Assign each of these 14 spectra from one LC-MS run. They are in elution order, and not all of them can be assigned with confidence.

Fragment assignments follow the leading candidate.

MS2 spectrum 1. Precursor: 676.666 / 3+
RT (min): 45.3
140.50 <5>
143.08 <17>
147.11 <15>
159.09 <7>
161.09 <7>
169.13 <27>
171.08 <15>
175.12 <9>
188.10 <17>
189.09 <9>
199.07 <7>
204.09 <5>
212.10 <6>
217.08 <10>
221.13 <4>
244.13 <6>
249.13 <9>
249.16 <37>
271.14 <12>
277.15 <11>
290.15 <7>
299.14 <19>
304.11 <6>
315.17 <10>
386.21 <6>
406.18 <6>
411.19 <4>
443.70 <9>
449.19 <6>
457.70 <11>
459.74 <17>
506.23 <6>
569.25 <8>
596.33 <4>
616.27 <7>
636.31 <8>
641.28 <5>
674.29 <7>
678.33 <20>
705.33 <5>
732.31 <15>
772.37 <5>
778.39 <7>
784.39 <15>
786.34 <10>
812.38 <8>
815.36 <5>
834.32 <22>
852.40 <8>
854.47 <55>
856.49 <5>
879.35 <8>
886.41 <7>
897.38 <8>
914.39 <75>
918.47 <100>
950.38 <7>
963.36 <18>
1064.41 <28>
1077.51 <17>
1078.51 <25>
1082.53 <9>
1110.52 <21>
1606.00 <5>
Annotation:
143.08: a2
147.11: y1
171.08: b2
271.14: a3
299.14: b3
449.19: b8-NH3²⁺
457.70: b8²⁺
459.74: y8²⁺
506.23: b9²⁺
786.34: b7
854.47: y8-CH4SO
886.41: a8
897.38: b8-NH3
914.39: b8
918.47: y8
1082.53: a10
1110.52: b10
Call: (+26.02)-SGQSEDRQPVPGQQM(+15.99)TLK 0.25; else (+26.02)-SGQSEDRQPVP(+15.99)GQQMTLK 0.10

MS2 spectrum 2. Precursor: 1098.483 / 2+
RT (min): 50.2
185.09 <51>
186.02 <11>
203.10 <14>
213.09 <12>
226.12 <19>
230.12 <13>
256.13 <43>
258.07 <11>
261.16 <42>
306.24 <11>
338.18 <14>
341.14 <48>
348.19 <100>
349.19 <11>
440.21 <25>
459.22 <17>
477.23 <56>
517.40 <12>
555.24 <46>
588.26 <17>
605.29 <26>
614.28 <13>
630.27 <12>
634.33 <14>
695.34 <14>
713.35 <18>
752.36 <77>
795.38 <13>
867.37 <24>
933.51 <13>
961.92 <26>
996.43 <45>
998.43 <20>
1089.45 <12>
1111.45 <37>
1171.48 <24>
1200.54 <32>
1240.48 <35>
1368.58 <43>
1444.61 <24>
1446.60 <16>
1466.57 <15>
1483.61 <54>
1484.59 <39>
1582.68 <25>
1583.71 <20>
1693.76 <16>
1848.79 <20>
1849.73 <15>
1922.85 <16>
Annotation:
185.09: b2-H2O
203.10: b2
213.09: PD internal
256.13: b3-H2O
261.16: y2
341.14: PDQ internal
348.19: y3
440.21: PDQV internal
459.22: y4-H2O
477.23: y4
555.24: PDQVD internal
588.26: y5-NH3
605.29: y5
614.28: b6
695.34: b7-H2O
713.35: b7
752.36: y6
867.37: y7
961.92: y16²⁺
996.43: y8
1111.45: y9
1200.54: b11
1240.48: y10
1368.58: y11
1444.61: b13
1466.57: y12-NH3
1483.61: y12
1582.68: y13
1848.79: b16
1922.85: y16
Call: TTAPDQVDKEDEDFQESNK 0.99
Calculated monoisotopic mass: 2194.9502 Da; Bond coverage: 14 of 18

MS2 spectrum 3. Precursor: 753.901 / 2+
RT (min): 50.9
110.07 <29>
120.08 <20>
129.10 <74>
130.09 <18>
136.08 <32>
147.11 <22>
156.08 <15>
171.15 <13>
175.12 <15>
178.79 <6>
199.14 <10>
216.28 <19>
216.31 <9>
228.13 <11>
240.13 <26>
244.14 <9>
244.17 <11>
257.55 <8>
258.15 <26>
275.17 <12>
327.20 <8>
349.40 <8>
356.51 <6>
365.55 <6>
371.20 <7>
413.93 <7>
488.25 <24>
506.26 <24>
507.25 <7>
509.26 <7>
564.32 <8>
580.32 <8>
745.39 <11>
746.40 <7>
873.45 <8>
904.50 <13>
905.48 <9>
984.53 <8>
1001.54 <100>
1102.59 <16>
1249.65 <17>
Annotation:
120.08: immonium F
129.10: y1-H2O
130.09: y1-NH3
136.08: immonium Y
147.11: y1
228.13: VQ internal
240.13: b2-H2O
258.15: b2
275.17: y2
488.25: b4-H2O
506.26: b4
564.32: PPVQAA internal
580.32: y5
745.39: parent-NH3²⁺
904.50: y8
984.53: y9-NH3
1001.54: y9
1102.59: y10
1249.65: y11
Call: KEFTPPVQAAYQK 0.99
Calculated monoisotopic mass: 1505.7878 Da; Bond coverage: 7 of 12

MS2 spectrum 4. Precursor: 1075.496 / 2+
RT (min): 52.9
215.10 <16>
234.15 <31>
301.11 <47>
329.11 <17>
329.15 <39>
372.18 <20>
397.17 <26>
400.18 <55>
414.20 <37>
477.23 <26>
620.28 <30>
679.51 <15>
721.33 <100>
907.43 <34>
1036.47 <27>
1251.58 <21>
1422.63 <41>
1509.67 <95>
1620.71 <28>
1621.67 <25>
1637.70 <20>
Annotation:
215.10: b2
234.15: y2
301.11: DNA internal
329.15: b3
400.18: b4
414.20: DNAL internal
477.23: y4
620.28: y5
721.33: y6
907.43: y8
1036.47: y9
1251.58: y11
1422.63: y13
1509.67: y14
1620.71: y15-NH3
1637.70: y15
Call: VDNALQSGNSQESVTE(+14.02)QDSK 0.85
Calculated monoisotopic mass: 2148.9771 Da; Bond coverage: 13 of 19

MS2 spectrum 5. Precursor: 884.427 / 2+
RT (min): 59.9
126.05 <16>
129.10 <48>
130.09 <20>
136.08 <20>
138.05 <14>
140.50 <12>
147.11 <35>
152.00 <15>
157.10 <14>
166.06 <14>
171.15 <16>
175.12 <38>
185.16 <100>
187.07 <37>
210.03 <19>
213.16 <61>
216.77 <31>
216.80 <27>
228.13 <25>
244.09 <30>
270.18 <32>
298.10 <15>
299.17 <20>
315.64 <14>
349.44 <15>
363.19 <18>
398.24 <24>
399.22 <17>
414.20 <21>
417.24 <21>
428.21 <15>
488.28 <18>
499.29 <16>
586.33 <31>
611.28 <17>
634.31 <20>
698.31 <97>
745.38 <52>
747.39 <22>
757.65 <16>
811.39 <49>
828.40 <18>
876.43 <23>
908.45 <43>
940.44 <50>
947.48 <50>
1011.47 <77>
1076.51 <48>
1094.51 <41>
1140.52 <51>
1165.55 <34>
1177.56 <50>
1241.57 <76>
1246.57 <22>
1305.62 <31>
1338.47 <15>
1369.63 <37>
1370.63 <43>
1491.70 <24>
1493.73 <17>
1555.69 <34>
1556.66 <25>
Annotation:
175.12: y1
185.16: a2
213.16: b2
244.09: GEG internal
270.18: b3
363.19: y3
399.22: b4
611.28: y5
634.31: y6-CH4SO
698.31: y6
747.39: y7-CH4SO
811.39: y7
828.40: b9
876.43: y8-CH4SO
940.44: y8
947.48: y9-CH4SO
1011.47: y9
1076.51: y10-CH4SO
1140.52: y10
1241.57: y11
1305.62: y13-CH4SO
1369.63: y13
1370.63: y13 M+1
1491.70: y15-CH4SO
1555.69: y15
Call: VLGEGATEAEISM(+15.99)TSTR 0.99
Calculated monoisotopic mass: 1766.8356 Da; Bond coverage: 12 of 16

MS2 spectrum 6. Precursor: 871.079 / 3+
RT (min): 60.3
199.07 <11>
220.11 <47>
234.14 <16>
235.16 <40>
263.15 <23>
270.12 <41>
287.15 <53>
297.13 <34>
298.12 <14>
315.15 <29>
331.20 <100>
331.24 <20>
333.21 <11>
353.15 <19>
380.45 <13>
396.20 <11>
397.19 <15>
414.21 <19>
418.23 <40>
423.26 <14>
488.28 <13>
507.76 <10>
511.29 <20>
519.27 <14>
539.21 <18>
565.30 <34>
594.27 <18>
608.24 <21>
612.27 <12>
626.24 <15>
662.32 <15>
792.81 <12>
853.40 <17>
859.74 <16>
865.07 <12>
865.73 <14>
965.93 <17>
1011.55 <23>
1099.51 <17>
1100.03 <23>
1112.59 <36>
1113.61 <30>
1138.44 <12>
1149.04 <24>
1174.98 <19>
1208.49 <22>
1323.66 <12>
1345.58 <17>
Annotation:
234.14: y2
287.15: a2
297.13: b2-H2O
298.12: b2-NH3
315.15: b2
331.20: y3
396.20: b3-H2O
397.19: b3-NH3
414.21: b3
418.23: y4
565.30: y5
612.27: b5-H2O
865.07: parent-H2O³⁺
1011.55: y9
1099.51: y19²⁺
1112.59: y10
1149.04: y20²⁺
1208.49: b10-NH3
Call: QWVSEEHEEAHHTAYLVFSPSK 0.90
Calculated monoisotopic mass: 2610.2139 Da; Bond coverage: 8 of 21

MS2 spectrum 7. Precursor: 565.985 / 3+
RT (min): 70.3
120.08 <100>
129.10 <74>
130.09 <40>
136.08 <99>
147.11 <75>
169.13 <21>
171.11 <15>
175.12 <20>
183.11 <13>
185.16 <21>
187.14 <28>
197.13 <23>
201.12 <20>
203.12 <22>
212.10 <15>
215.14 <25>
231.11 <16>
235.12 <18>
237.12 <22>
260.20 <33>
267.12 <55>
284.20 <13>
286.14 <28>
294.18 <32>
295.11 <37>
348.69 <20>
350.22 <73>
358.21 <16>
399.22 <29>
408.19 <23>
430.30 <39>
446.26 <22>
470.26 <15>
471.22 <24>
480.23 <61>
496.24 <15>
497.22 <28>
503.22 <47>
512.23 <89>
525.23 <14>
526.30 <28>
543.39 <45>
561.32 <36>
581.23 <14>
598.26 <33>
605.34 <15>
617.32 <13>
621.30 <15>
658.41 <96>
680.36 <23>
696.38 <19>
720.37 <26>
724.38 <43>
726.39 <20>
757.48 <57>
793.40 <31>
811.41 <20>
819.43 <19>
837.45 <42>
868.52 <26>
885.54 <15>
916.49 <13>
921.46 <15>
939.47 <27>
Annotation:
129.10: y1-H2O
130.09: y1-NH3
136.08: immonium Y
147.11: y1
185.16: a2
187.14: y3²⁺
260.20: y2
284.20: IGL internal
286.14: DIG internal
350.22: b3
399.22: DIGL internal
430.30: y4
512.23: HPNY internal
543.39: y5
561.32: b5
658.41: y6
696.38: a6
724.38: b6
757.48: y7
793.40: b7-H2O
811.41: b7
885.54: y8
921.46: b8-H2O
939.47: b8
Call: VLHPNYSQVDIGLIK 0.99
Calculated monoisotopic mass: 1694.9356 Da; Bond coverage: 11 of 14

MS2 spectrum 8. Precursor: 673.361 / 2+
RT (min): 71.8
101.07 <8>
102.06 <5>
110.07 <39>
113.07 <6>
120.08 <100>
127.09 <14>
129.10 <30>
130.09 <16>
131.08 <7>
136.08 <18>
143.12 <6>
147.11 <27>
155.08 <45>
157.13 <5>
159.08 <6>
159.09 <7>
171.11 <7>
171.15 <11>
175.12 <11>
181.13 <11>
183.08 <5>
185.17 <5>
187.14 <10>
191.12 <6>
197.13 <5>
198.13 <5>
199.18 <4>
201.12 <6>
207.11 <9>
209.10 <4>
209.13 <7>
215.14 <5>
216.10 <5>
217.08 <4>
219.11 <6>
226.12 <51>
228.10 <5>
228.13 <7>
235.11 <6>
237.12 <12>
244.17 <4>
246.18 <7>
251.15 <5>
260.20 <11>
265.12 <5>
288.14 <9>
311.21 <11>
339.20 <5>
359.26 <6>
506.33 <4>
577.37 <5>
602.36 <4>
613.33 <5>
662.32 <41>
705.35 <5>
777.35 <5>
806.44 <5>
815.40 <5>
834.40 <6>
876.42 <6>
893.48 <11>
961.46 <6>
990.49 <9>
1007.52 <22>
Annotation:
120.08: immonium F
127.09: a2
129.10: y1-H2O
130.09: y1-NH3
147.11: y1
155.08: b2
191.12: AF-CO internal
198.13: a3
219.11: AF internal
226.12: b3
228.13: LN internal
260.20: y2
311.21: a4
339.20: b4
359.26: y3
506.33: y4
577.37: y5
806.44: y7
893.48: y8
990.49: y9-NH3
1007.52: y9
Call: (+26.02)-AGALNSNDAFVLK 0.85
Calculated monoisotopic mass: 1344.7038 Da; Bond coverage: 10 of 12

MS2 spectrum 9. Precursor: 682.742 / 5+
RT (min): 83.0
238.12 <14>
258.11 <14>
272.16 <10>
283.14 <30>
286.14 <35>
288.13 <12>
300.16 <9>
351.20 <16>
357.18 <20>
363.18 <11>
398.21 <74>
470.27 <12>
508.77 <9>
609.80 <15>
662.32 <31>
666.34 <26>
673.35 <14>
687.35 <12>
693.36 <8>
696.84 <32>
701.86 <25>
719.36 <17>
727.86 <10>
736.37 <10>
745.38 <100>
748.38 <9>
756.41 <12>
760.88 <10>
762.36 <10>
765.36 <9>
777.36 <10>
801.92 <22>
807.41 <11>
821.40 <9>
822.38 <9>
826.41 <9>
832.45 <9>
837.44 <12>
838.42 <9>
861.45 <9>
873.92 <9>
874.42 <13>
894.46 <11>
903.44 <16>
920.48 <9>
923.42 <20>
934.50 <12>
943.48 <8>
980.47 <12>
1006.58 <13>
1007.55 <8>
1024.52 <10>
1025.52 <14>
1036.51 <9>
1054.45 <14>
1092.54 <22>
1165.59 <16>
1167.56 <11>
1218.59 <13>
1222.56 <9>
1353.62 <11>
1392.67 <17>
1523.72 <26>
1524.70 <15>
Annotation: none
Call: unidentified

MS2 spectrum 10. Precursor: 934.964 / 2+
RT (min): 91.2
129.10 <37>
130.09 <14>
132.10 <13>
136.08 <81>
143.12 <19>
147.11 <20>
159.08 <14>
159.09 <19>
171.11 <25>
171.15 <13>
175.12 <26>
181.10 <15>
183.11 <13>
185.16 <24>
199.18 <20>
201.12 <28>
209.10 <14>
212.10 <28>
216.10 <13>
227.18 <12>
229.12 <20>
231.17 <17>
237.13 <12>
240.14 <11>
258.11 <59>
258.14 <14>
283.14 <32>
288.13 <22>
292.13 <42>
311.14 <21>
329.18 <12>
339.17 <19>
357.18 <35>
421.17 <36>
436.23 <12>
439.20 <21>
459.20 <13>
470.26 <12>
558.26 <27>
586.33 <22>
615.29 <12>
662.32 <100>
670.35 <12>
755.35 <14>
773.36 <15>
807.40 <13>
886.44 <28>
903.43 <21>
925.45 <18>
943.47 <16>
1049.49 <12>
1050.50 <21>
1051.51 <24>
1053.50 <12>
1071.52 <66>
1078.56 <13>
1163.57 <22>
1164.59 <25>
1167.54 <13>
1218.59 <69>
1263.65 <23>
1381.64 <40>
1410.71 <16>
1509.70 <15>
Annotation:
132.10: y1
136.08: immonium Y
216.10: GGT internal
231.17: y2
329.18: GGTL internal
339.17: QEV-H2O internal
357.18: QEV internal
421.17: YQE internal
439.20: QFY internal
459.20: b4
470.26: y4-H2O
558.26: b5
615.29: b6
755.35: b14²⁺
773.36: b8
886.44: b9
925.45: b10-H2O
943.47: b10
1053.50: b11-H2O
1071.52: b11
1078.56: y9-H2O
1218.59: b12
1381.64: b13
1410.71: y13
1509.70: b14
Call: FSSHVGGTLGQFYQEVL 0.99
Calculated monoisotopic mass: 1867.9105 Da; Bond coverage: 12 of 16

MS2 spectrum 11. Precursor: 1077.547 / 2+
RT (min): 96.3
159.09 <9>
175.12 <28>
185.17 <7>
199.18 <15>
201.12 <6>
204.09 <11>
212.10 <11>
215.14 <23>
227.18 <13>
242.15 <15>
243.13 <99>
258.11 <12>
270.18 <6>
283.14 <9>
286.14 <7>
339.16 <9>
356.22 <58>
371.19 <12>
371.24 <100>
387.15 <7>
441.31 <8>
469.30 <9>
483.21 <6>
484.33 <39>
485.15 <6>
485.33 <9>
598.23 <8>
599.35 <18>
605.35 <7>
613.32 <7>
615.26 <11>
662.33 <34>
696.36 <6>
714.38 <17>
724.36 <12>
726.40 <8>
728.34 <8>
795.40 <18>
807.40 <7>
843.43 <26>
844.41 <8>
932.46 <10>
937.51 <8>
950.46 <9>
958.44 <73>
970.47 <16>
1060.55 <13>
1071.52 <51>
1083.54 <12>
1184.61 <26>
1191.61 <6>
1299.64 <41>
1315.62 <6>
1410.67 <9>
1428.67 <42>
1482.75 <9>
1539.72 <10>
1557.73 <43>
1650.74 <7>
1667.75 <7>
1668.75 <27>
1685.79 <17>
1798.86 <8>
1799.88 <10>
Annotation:
175.12: y1
199.18: IL-CO internal
215.14: a2
227.18: IL internal
242.15: LQ internal
243.13: b2
258.11: QE internal
356.22: b3
371.19: LQE internal
371.24: y3
387.15: QEE internal
441.31: a4
469.30: b4
484.33: y4
599.35: y5
696.36: y6-H2O
714.38: y6
726.40: b6
843.43: y7
958.44: y8
970.47: b8
1071.52: y9
1083.54: b9
1184.61: y10
1299.64: y11
1410.67: y12-H2O
1428.67: y12
1539.72: y13-H2O
1557.73: y13
1667.75: y14-H2O
1668.75: y14-NH3
1685.79: y14
1798.86: y15
1799.88: y15 M+1
Call: LEILQEEDLIDEDDIPVR 0.99
Calculated monoisotopic mass: 2153.0740 Da; Bond coverage: 15 of 17

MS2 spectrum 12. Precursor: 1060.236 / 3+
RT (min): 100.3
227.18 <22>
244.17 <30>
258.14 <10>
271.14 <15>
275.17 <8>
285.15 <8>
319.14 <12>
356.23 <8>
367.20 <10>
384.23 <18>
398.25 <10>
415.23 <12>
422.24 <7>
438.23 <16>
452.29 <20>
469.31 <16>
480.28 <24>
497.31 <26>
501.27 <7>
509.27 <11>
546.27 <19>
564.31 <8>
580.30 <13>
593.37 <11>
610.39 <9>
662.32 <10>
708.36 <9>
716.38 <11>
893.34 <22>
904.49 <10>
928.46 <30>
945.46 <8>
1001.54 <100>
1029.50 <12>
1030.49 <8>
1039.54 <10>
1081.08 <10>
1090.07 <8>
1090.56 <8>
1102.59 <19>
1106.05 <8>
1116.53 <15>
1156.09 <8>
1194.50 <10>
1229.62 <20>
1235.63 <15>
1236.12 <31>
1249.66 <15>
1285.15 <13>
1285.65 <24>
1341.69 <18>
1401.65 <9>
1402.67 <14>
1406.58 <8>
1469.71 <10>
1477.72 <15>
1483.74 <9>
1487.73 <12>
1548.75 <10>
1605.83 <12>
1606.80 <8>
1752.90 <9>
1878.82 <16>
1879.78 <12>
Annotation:
227.18: b2
258.14: y2-NH3
271.14: GNV internal
275.17: y2
285.15: LGN internal
384.23: LGNV internal
398.25: b4
422.24: PPVQ internal
438.23: y3
469.31: a5
480.28: b5-NH3
497.31: b5
501.27: y9²⁺
509.27: y4
580.30: y5
593.37: b6-NH3
610.39: b6
708.36: y6
904.49: y8
945.46: y16²⁺
1001.54: y9
1081.08: b19-NH3²⁺
1102.59: y10
1106.05: y19²⁺
1235.63: y21²⁺
1249.66: y11
1285.15: y22²⁺
1285.65: y22²⁺ M+1
1341.69: y23²⁺
1605.83: y14
1752.90: y15
Call: LLGNVLVC(+57.02)VLAHHFGK(+42.01)EFTPPVQAAYQK 0.85
Calculated monoisotopic mass: 3177.6797 Da; Bond coverage: 18 of 27

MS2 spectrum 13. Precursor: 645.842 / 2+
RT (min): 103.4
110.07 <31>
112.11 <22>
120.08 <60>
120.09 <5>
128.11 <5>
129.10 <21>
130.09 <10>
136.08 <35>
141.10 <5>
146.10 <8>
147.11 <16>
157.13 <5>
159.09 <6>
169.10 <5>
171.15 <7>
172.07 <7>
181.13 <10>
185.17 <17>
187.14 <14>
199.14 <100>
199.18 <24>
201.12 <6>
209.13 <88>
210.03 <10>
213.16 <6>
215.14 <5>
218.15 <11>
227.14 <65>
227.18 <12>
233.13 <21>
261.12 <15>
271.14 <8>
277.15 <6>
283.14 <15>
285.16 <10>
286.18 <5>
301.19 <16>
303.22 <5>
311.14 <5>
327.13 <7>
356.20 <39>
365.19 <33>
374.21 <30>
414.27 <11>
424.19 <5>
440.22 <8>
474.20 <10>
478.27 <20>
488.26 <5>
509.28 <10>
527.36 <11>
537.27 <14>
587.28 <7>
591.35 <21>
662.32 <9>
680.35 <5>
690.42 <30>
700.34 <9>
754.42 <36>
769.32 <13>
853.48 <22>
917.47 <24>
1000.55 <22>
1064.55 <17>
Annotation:
112.11: a1
120.08: immonium F
129.10: y1-H2O
130.09: y1-NH3
136.08: immonium Y
147.11: y1
199.14: a2
199.18: LI-CO internal
201.12: y2-NH3
209.13: b2-H2O
218.15: y2
227.14: b2
227.18: LI internal
261.12: IM(+15.99) internal
277.15: YL internal
283.14: FY-CO internal
301.19: y3-CH4SO
311.14: FY internal
327.13: YY internal
356.20: b3-H2O
365.19: y3
374.21: b3
414.27: y4-CH4SO
440.22: YYL internal
474.20: FYY internal
478.27: y4
509.28: a4
527.36: y5-CH4SO
537.27: b4
591.35: y5
690.42: y6-CH4SO
700.34: b5
754.42: y6
853.48: y7-CH4SO
917.47: y7
1000.55: y8-CH4SO
1064.55: y8
Call: (+26.02)-LSFYYLIM(+15.99)AK 0.90
Calculated monoisotopic mass: 1289.6730 Da; Bond coverage: 8 of 9

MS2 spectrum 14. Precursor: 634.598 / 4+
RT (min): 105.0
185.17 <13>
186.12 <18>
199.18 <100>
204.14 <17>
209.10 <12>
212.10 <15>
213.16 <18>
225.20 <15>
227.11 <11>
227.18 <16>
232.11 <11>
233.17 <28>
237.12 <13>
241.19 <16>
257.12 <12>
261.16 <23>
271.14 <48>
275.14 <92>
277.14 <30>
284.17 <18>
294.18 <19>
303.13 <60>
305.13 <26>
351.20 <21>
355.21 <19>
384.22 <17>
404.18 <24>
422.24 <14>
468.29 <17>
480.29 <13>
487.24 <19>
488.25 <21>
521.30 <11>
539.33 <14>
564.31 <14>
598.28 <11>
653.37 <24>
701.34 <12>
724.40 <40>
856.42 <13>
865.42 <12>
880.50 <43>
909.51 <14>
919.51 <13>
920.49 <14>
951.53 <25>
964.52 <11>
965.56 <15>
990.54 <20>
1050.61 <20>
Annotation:
257.12: ANA internal
271.14: QAA internal
275.14: a2
284.17: y2
294.18: PPV internal
303.13: b2
355.21: y3
404.18: b3
422.24: PPVQ internal
468.29: y4
539.33: y5
564.31: PPVQAA internal
598.28: b5
653.37: y6
724.40: y7
880.50: y9
951.53: y10
1050.61: y11
Call: (+26.02)-EFTPPVQAAYQKVVAGVANALAHK 0.90
Calculated monoisotopic mass: 2534.3645 Da; Bond coverage: 12 of 23

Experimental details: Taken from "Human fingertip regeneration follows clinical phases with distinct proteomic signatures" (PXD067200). Source organism: Homo sapiens. Human fingertip amputations were treated with a silicone finger cap with a reservoir from which wound fluid was collected at regular intervals during regeneration. Wound fluid proteomes were profiled by gel-based LC-MS/MS to characterize four clinically defined regeneration phases (coagulation, hypergranulation, proliferation, epithelialization). Each wound fluid sample was separated on a gel and cut into several regions that were measured separately. The sample: material: wound fluid; clinical group: fingertip amputation wound; treatment: silicone finger cap. Digested with trypsin. Data acquired on Q Exactive HF.